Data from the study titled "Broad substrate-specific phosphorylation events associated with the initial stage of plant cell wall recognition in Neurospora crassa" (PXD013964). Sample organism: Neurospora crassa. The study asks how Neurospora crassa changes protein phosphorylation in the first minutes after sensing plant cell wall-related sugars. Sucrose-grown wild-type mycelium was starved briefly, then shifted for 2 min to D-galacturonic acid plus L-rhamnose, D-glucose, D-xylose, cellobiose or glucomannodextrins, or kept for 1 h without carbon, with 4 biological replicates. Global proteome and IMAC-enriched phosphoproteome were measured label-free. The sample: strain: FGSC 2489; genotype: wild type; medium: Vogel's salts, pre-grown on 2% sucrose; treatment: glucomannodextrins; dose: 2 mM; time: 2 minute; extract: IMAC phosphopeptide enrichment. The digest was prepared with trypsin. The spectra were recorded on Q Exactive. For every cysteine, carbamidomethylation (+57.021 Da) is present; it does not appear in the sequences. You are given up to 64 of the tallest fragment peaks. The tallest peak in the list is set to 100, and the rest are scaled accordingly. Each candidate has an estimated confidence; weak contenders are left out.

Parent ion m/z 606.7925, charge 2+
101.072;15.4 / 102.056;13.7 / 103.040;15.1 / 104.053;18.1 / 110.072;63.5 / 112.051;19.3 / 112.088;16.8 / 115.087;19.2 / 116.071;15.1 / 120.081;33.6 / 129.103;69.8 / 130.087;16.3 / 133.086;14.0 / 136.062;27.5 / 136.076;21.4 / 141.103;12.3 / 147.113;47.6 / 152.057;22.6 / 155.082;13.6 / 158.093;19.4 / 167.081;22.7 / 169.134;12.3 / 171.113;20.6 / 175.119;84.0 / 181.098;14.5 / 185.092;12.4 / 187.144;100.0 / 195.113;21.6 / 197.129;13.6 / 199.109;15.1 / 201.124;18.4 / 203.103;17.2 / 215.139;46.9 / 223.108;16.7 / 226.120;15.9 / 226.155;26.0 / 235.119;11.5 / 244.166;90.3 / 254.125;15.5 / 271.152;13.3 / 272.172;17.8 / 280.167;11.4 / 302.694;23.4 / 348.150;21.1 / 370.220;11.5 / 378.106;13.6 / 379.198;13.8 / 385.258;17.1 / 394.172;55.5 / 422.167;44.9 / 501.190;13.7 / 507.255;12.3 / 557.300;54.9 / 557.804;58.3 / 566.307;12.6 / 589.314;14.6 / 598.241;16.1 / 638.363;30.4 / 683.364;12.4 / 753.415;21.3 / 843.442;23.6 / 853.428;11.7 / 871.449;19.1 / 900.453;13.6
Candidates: {"NRVPS[Phospho]FSTPK": "50%", "NRVPSFST[Phospho]PK": "25%", "NRVPSFS[Phospho]TPK": "25%"}
The peaks do not settle the modification site.
Peak labels (top candidate): 112.088 -> immonium R-NH3, 120.081 -> immonium F, 129.103 -> y1-H2O, 130.087 -> y1-NH3, 147.113 -> y1, 226.155 -> y2-H2O, 244.166 -> y2, 254.125 -> b2-NH3, 271.152 -> b2, 370.220 -> b3, 557.804 -> precursor-H3PO4²⁺, 683.364 -> b6-H3PO4, 871.449 -> b8-H3PO4